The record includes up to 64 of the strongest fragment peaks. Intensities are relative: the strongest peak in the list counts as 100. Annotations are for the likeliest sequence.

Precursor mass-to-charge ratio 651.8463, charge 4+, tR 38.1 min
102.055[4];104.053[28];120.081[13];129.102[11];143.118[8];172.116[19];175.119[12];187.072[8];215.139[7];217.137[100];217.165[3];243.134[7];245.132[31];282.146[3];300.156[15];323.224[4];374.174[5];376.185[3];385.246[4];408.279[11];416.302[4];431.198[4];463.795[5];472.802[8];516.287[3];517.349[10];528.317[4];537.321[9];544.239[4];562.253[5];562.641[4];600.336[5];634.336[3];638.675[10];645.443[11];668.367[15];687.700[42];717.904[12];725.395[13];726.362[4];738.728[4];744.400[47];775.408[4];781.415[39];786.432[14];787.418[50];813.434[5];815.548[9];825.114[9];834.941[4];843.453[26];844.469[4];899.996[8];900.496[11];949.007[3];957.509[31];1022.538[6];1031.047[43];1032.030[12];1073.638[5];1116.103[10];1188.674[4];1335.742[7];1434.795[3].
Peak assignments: 102.06 immonium E, 104.05 immonium M, 120.08 immonium F, 175.12 y1, 187.07 EG internal, 215.14 TL internal, 217.14 a2, 243.13 LE internal, 245.13 b2, 282.15 LEG-H2O internal, 300.16 LEG internal, 323.22 y5²⁺, 374.17 b3, 376.19 IFD internal, 408.28 y7²⁺, 416.30 y3, 431.20 b4, 463.80 y8-H2O²⁺, 472.80 y8²⁺, 517.35 y4, 528.32 y9-H2O²⁺, 537.32 y9²⁺, 562.64 y14³⁺, 600.34 y15³⁺, 638.68 y16³⁺, 645.44 y5, 668.37 y11²⁺, 687.70 y17³⁺, 717.90 y12²⁺, 725.40 y18³⁺, 744.40 y19³⁺, 786.43 y13²⁺, 787.42 y20³⁺, 815.55 y7, 825.11 y21³⁺, 834.94 y14-NH3²⁺, 843.45 y14²⁺, 900.00 y15²⁺, 900.50 y15²⁺ iso1, 949.01 y16-NH3²⁺, 957.51 y16²⁺, 1022.54 y17-NH3²⁺, 1031.05 y17²⁺, 1073.64 y9, 1116.10 y19²⁺, 1188.67 y10, 1335.74 y11, 1434.80 y12
Interpretation: MLEGIFDINHVFDEEGIKTLKR
Est. probability: 99%
Other possibilities: none
Formula: C117H186N30O35S
Precursor mass error: +5.5 ppm
Intensity explained: 84%
From protein: Ribonuclease P protein component 3 (rnp3, P60781)
Residues: 1-22
Observed mass: 2603.356 Da
Residues whose order the peaks leave open: G16-I17, L20-K21

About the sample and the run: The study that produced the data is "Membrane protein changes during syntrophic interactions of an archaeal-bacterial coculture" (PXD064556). The study's record names Nitratidesulfovibrio vulgaris str. Hildenborough and Methanococcus maripaludis S2. Sample conditions: treatment: monoculture; material: whole cells; medium: CCMA medium, anaerobic, 37 °C; time: stationary phase. The proteins had been digested by trypsin. Spectra were acquired by HCD fragmentation; the instrument was Orbitrap Exploris 480.